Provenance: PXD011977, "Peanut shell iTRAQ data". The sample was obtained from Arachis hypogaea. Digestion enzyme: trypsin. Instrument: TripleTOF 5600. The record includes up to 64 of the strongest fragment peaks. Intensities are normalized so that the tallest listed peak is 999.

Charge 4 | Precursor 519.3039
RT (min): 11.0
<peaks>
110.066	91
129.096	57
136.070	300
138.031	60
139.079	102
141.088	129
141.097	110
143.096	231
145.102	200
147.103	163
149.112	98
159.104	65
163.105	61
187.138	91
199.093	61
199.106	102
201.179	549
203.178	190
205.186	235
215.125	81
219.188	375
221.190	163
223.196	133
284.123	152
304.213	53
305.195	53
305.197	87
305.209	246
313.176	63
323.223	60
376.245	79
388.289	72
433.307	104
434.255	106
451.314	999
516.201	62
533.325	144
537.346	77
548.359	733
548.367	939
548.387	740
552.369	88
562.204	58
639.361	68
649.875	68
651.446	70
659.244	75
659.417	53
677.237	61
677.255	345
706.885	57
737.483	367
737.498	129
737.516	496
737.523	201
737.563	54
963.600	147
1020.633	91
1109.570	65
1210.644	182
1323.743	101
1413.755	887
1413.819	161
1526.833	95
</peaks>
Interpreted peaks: 284.123 [int PEG]; 433.307 [y1-18]; 451.314 [y1]; 548.367 [y2]; 649.875 [b6^2+]; 737.516 [b1]; 963.600 [b3]; 1020.633 [b4]; 1413.755 [b7]; 1526.833 [b8]
Top hit: [+304.2054]-K[+304.2054]PEGYDDIPK[+304.2054] (prob. 99%)
Theoretical neutral mass: 2073.1874 Da
Mass error: -0.5 ppm
Backbone bonds with an ion: 7 of 9
Measured neutral mass: 2073.186 Da
Residues the ladder does not order: P2-E3, Y5-D6